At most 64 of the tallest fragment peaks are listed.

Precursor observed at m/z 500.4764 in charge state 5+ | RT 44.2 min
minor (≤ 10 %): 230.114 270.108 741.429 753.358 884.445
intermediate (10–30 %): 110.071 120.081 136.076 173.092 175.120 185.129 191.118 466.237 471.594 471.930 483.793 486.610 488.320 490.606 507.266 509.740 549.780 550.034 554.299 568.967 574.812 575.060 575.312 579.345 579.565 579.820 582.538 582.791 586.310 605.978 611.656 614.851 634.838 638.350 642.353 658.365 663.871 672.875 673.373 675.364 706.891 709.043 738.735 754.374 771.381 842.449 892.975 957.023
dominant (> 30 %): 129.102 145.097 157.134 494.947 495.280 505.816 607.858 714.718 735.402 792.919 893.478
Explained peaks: a2 157.134, y14^2 735.402, y15^2 792.919, y20^3 714.718, y17^2+i 893.478, y12^2 658.365, y17^2 892.975, y14^3 490.606, b2 185.129, y13^2 706.891, y18^3 638.350, y11^2 614.851, y16^2 842.449, y13^3+i 471.930, y18^2 957.023, y13^3 471.594, internal DGP 270.108
First choice: AITATQKTVDGPSGKLWRDGRGAL
Certainty: high, 90%
Alternative assignments: none
Formula: C108H180N34O34; Backbone bonds with an ion: 10 of 23; Protein match: Glyceraldehyde-3-phosphate dehydrogenase (GAPDH, P04406); Position in protein: 180-203; Measured neutral mass: 2497.346 Da

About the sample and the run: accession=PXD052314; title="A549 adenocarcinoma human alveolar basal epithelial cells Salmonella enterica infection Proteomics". Species listed for the study: Escherichia coli and Homo sapiens. Conditions of this sample: strain: A549; material: cells. The analysis was done without digesting the sample with a protease. Spectra were acquired by HCD fragmentation; the instrument was Orbitrap Exploris 480.